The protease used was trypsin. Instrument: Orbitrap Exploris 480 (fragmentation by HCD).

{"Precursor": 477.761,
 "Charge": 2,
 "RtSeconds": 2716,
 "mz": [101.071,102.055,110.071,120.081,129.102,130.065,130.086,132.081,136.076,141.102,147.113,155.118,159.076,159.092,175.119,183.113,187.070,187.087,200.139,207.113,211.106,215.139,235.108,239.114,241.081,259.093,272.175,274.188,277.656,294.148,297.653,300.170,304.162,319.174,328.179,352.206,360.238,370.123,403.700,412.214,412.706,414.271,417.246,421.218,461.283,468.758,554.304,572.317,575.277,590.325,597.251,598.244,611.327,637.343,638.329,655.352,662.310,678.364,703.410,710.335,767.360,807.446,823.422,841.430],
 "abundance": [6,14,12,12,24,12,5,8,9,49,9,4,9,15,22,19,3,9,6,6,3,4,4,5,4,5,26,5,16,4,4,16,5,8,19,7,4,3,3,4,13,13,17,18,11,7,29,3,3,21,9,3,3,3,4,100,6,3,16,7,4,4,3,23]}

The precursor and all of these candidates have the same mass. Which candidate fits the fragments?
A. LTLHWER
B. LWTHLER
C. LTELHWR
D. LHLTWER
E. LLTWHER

Pick B, LWTHLER. Matched b and y ions stand at 5 for A, 10 for B, 4 for C, 4 for D and 4 for E.

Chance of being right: 0.99
Interpreted peaks:
ion	m/z
y5	655.352
y4	554.304
a2	272.175
y6	841.430
y1	175.119
y5^2	328.179
y6^2	421.218
y3	417.246
y4^2	277.656
b2	300.170
Imm-W	159.092
Imm-E	102.055
y6-17^2	412.706
Imm-H	110.071
y5-18^2	319.174
precursor-18^2	468.758
internal TH	239.114
y2	304.162
y5-17	638.329
y6-18^2	412.214
y6-18	823.422
y5-18	637.343